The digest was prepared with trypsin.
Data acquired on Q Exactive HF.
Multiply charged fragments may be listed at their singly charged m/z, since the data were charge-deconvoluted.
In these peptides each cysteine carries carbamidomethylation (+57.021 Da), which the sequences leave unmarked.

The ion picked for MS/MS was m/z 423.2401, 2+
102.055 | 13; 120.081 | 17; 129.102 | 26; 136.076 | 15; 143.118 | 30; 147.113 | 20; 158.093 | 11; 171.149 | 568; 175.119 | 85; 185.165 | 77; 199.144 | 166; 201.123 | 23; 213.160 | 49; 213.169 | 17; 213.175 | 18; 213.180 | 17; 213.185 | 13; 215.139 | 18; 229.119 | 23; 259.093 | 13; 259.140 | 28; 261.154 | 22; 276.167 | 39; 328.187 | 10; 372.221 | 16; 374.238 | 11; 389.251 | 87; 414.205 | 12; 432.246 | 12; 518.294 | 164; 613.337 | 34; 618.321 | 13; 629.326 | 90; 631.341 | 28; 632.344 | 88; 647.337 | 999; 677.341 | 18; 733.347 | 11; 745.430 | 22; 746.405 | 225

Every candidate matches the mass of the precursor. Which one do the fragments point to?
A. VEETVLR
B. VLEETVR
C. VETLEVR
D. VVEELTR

The answer is D, VVEELTR. Matched b and y ions per candidate: 3 for A, 3 for B, 3 for C and 8 for D.

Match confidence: very high, 99%
Marked peaks: 102.055 imm. E; 158.093 y1-NH3; 171.149 a2; 175.119 y1; 199.144 b2; 201.123 int. VE-CO; 215.139 int. LT; 229.119 int. VE; 259.093 int. EE; 259.140 y2-NH3; 276.167 y2; 328.187 b3; 372.221 y3-NH3; 389.251 y3; 518.294 y4; 629.326 y5-H2O; 647.337 y5; 746.405 y6